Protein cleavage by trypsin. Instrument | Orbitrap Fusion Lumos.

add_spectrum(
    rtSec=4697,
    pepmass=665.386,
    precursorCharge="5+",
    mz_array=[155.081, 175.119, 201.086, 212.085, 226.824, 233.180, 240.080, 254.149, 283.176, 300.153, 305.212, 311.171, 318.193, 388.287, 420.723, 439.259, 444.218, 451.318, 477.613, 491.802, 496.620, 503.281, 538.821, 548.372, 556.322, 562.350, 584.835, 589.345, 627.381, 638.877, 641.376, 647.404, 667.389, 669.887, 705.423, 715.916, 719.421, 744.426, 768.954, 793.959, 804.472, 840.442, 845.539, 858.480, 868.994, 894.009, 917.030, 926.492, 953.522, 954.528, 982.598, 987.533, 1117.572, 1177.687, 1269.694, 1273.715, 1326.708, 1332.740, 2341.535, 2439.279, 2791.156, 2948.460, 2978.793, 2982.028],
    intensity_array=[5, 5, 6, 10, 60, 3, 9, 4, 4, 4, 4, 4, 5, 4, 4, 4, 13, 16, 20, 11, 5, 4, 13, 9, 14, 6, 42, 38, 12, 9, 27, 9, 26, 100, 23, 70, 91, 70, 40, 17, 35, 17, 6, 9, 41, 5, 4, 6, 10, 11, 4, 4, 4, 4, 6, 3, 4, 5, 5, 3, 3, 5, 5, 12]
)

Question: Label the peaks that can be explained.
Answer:
ion	m/z
y1 +R	175.119
y4 +PGD	444.218
y7^2 +SLK[TMTpro]	538.821
y8 +T	1177.687
y8^2	589.345
y9^2 +V	638.877
y10^2 +G	667.389
y11^2 +P	715.916
y11^3	477.613
y12^2 +G	744.426
y12^3	496.620
y13^2 +V	793.959
y14^2 +E	858.480
b3 +[TMTpro]-TGV	562.350
b6 +ILG	845.539
b7 +H	982.598
b7^2	491.802
b8^2 +E	556.322
b9^2 +G	584.835
b10^2 +I	641.376
b11^2 +G	669.887
b12^2 +V	719.421
b13^2 +V	768.954
b14^2 +A	804.472
b15^2 +E	868.994
internal-GP	155.081
internal-AE	201.086
internal-VGP	254.149
internal-EGI	300.153
internal-VGPG	311.171
tag ion	305.212

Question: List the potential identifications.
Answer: [TMTpro]-TGVILGHEGIGVVAEVGPGVTSLK[TMTpro]PGDR
How sure: 0.99

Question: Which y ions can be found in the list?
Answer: y1, y4, y7, y8, y9, y10, y11, y12, y13 and y14.

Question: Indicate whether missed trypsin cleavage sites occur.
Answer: No.

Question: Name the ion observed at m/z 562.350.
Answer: m/z 562.350 is due to b3, that is, the first 3 residues (TGV), charge 1+.